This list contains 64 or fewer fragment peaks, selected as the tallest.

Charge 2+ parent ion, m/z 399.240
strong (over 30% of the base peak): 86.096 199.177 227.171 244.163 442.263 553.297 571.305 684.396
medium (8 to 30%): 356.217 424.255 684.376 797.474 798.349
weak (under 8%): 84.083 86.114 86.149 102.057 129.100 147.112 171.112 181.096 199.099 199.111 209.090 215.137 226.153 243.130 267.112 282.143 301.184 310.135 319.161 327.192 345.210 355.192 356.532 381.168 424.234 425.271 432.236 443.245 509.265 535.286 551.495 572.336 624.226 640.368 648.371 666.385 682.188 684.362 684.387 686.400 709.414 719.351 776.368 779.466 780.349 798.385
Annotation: 86.096 = imm(L/I), 129.100 = y1-H2O, 147.112 = y1, 199.177 = a2, 215.137 = int(IE-CO), 226.153 = y2-H2O, 227.171 = b2, 243.130 = int(IE), 244.163 = y2, 345.210 = y3, 356.217 = b3, 424.255 = y4-H2O, 442.263 = y4, 553.297 = y5-H2O, 571.305 = y5, 666.385 = y6-H2O, 684.396 = y6, 797.474 = precursor
Peptide: IIEPTPK
Probability correct: 99%
Next best: none close
Modifications: none
Elemental formula: C37H64N8O11
Theoretical neutral mass: 796.4695 Da
Intensity explained: 82%
Backbone bonds with an ion: 6 of 6
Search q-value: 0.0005
Order not fixed by the main ion series: none

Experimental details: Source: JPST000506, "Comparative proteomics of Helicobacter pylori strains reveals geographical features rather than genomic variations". Sample details: organism: Helicobacter pylori. Digestion protease: trypsin.